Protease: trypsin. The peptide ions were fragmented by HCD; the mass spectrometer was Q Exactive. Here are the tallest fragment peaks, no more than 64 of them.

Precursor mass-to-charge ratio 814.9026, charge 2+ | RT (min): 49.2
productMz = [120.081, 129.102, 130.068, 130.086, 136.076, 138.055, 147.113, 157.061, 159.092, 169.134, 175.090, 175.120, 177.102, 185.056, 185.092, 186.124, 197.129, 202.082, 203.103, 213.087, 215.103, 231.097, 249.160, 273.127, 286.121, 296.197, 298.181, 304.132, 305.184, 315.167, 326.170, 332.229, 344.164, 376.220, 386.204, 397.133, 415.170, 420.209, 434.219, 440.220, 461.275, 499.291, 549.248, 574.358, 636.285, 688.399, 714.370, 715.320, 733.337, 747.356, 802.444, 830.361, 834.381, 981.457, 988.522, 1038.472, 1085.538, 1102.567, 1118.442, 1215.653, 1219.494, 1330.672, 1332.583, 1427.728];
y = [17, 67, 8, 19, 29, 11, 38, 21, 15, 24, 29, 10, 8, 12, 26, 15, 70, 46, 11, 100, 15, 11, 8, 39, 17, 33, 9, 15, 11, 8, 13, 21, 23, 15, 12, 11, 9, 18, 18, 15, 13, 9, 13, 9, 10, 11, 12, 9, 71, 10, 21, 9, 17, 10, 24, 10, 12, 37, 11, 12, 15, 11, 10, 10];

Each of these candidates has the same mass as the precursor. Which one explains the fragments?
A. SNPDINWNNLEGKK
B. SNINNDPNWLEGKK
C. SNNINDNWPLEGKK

Best fit: A

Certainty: 99%
Annotation:
733.337	b13-NH3²⁺
129.102	y1-H2O
202.082	b2
147.113	y1
1102.567	y9
988.522	y8
802.444	y7
332.229	y3
130.086	y1-NH3
159.092	immonium W
461.275	y4
326.170	internal PDI
1215.653	y10
714.370	y12²⁺
185.056	b2-NH3
1085.538	y9-NH3
397.133	b4-NH3
1330.672	y11
688.399	y6
1427.728	y12
415.170	internal NWN
574.358	y5
315.167	internal EGK